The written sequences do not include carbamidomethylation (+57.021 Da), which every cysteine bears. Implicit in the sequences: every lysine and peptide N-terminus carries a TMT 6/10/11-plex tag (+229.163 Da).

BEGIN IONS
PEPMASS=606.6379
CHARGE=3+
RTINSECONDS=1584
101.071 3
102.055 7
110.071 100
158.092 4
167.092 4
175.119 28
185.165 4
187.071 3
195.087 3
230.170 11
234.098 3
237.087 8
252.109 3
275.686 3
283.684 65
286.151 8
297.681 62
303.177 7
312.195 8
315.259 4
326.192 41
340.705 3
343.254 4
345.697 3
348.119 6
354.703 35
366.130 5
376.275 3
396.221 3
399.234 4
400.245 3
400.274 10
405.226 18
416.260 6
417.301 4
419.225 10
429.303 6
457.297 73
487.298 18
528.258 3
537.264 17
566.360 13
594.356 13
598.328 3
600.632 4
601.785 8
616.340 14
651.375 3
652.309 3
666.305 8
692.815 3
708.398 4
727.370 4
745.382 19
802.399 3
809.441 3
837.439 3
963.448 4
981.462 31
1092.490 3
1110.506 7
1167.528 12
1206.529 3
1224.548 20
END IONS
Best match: unknown

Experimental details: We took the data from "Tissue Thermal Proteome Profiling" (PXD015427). Material from Rattus norvegicus was analysed. The enzyme used for digestion was trypsin. The measurements used Q Exactive as the mass spectrometer and HCD for fragmentation.